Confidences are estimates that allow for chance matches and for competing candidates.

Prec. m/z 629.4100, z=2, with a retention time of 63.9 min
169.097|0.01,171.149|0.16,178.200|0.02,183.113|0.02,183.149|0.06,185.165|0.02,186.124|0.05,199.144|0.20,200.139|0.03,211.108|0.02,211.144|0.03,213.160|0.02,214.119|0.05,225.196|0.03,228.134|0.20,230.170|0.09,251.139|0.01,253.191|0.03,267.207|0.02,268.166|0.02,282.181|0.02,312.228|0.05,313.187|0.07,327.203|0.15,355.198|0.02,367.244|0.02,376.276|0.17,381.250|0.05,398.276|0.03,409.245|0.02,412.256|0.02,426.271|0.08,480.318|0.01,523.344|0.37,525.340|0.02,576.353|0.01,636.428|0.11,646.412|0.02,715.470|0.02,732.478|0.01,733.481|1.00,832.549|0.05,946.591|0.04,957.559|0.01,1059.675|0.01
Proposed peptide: VVINVPIFK[TMT6plex]
Chance of being right: 99%
Theoretical neutral mass: 1256.8059 Da
Cleavages seen: 7 of 8
Source protein: Glutamate--cysteine ligase catalytic subunit (Gclc, P97494)
Protein positions: 201-209
Species: Mus musculus
Neutral mass: 1256.805 Da
Order not fixed by the main ion series: none
Peak annotations: 733.481 -> y4 | 523.344 -> y2 | 199.144 -> b2 | 228.134 -> internal IN | 376.276 -> y1 | 171.149 -> a2 | 327.203 -> internal VIN | 636.428 -> y3 | 230.170 -> tag ion | 426.271 -> b4 | 183.149 -> internal PI-28 | 312.228 -> b3 | 186.124 -> internal NV-28 | 214.119 -> internal NV | 832.549 -> y5 | 946.591 -> y6 | 398.276 -> a4 | 211.144 -> internal PI | 200.139 -> internal IN-28 | 525.340 -> b5 | 213.160 -> internal VI | 367.244 -> y4(2+) | 185.165 -> internal VI-28 | 715.470 -> y4-18 | 409.245 -> b4-17 | 1059.675 -> y7

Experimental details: Source species: Mus musculus. The digestion used trypsin. Instrument: Orbitrap Fusion Lumos (fragmentation by HCD).